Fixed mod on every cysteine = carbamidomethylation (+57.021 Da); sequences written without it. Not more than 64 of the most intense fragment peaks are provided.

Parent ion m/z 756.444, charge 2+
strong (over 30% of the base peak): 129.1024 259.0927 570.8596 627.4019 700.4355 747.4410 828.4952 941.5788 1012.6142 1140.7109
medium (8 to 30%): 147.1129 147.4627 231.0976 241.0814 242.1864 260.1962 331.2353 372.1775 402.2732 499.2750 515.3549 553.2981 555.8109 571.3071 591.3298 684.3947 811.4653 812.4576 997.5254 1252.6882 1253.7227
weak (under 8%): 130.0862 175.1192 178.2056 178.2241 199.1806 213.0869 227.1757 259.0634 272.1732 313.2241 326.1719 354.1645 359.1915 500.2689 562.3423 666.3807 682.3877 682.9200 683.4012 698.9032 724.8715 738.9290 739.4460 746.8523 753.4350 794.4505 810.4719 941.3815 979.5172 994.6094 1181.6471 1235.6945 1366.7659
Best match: EEIKALQGQLAALK
Estimated confidence: 99%
Runners-up: none
Modifications: none
Chemical formula: C67H118N18O21
Monoisotopic mass: 1510.8719 Da
Matched intensity: 89%
Bonds covered: 11 of 13
Order not fixed by the main ion series: G8-Q9
Peak annotations:
- y1-H2O, 129.1024
- y1-NH3, 130.0862
- y1, 147.1129
- a2, 231.0976
- b2-H2O, 241.0814
- y2-H2O, 242.1864
- b2, 259.0927
- y2, 260.1962
- y3-H2O, 313.2241
- y3, 331.2353
- b3-H2O, 354.1645
- b3, 372.1775
- y4, 402.2732
- b9(2+), 499.2750
- b4, 500.2689
- y5, 515.3549
- b5-H2O, 553.2981
- b10(2+), 555.8109
- y11-NH3(2+), 562.3423
- y11(2+), 570.8596
- b5, 571.3071
- b11(2+), 591.3298
- y12(2+), 627.4019
- b6-H2O, 666.3807
- y13-H2O(2+), 682.9200
- b6, 684.3947
- y7, 700.4355
- precursor-H2O(2+), 747.4410
- b7-H2O, 794.4505
- y8-NH3, 811.4653
- b7, 812.4576
- y8, 828.4952
- y9, 941.5788
- b9-H2O, 979.5172
- b9, 997.5254
- y10, 1012.6142
- y11, 1140.7109
- b11, 1181.6471
- b12, 1252.6882

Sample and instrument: Recorded for this sample: run type: standard; material: synthetic tryptic peptide pool. Setup: Orbitrap Fusion ETD, HCD. Source: synthetic peptides.